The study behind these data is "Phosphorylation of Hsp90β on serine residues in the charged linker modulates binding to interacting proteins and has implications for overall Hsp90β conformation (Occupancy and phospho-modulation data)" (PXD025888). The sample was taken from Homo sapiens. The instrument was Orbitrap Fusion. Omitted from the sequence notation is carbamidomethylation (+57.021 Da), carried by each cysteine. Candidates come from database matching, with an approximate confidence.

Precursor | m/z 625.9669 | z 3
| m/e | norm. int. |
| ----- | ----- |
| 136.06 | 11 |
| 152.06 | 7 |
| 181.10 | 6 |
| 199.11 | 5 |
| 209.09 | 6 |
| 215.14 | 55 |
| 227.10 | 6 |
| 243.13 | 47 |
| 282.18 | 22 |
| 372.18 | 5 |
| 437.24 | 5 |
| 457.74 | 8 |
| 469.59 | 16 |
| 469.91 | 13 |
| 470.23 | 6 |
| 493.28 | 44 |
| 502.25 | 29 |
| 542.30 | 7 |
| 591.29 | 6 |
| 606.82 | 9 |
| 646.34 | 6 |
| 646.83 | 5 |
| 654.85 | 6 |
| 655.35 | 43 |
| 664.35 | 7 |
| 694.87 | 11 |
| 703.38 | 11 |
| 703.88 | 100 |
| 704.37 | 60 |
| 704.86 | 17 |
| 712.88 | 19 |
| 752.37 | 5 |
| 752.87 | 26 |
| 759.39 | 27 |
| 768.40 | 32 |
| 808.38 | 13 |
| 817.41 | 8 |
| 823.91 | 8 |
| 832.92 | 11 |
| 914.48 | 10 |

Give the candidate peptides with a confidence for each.
* LEEPPELNR[+10.0083]QS[+79.9663]PNPR[+10.0083] (secure, 99%)

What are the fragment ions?
199.11 (int. EP-28); 209.09 (int. EP-18); 215.14 (a2); 227.10 (int. EP); 243.13 (b2); 282.18 (y2); 372.18 (b3); 437.24 (int. PPEL); 493.28 (y4); 502.25 (y12(3+)); 542.30 (y9-98(2+)); 591.29 (y9(2+)); 606.82 (y10-98(2+)); 655.35 (y11-98(2+)); 703.88 (y12-98(2+)); 704.37 (y12-98(2+) iso1); 704.86 (y12-98(2+) iso2); 752.87 (y12(2+)); 768.40 (y13-98(2+)); 832.92 (y14-98(2+))